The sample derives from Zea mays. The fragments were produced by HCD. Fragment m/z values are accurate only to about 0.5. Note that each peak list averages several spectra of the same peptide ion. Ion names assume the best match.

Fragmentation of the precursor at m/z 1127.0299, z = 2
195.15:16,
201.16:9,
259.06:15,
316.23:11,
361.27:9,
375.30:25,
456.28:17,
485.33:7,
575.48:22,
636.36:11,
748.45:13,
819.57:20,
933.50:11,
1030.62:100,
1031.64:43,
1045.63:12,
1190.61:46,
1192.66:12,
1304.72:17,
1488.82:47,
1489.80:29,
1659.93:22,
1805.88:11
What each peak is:
y3 +LDK 375.30
y5 +SL 575.48
y10 1030.62
y11 +C[Carbamidomethyl] 1190.61
y14 +GQL 1488.82
y17 +FGL 1805.88
b2-17 259.06
b7-17 748.45
b10-18 1045.63
y9 or b9-17 933.50
y10 13C 1031.64
y14 13C 1489.80
Best hit: QM[Oxidation]TAFGLGQLC[Carbamidomethyl]PDGGESLLDK
Estimated confidence: strong
Theoretical neutral mass: 2252.0453 Da | Explained intensity: 71% | Order not fixed by the main ion series: Q1-A4, F5-L7, G8-L10, P12-E16, S17-L18, L19-K21